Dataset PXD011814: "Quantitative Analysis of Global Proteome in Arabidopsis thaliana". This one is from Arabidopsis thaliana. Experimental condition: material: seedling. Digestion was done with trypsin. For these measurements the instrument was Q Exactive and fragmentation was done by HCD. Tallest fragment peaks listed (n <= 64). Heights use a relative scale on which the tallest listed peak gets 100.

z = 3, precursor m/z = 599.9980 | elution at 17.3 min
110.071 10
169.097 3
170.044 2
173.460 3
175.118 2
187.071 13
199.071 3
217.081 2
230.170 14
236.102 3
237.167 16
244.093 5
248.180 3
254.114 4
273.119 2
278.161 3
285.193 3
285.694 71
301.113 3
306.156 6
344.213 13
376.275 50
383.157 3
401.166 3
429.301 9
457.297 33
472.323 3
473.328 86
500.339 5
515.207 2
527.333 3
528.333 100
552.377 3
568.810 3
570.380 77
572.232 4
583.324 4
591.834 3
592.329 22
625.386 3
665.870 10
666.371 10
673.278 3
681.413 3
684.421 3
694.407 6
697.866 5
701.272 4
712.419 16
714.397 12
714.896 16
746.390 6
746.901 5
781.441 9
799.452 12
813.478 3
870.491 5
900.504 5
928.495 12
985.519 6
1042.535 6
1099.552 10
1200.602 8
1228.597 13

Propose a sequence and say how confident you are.
[TMT6plex]-NLAPSSEGGGEPPK[TMT6plex]
Chance of being right: 99%

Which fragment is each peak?
internal AP (169.097) | internal EG (187.071) | internal SE-H2O (199.071) | internal SE (217.081) | whole tag (230.170) | y2²⁺ (237.167) | internal EGG (244.093) | y3²⁺ (285.694) | internal EGGG (301.113) | b1 (344.213) | y1 (376.275) | internal PSSE (401.166) | a2 (429.301) | b2 (457.297) | y2 (473.328) | a3 (500.339) | internal PSSEGG (515.207) | b3 (528.333) | y3 (570.380) | b4 (625.386) | y4-H2O (681.413) | a5 (684.421) | b5-H2O (694.407) | b5 (712.419) | b6-H2O (781.441) | b6 (799.452) | y7 (870.491) | a7 (900.504) | b7 (928.495) | b8 (985.519) | b9 (1042.535) | b10 (1099.552) | a11 (1200.602) | b11 (1228.597)

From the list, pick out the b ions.
b1, b2, b3, b4, b5, b6, b7, b8, b9, b10 and b11.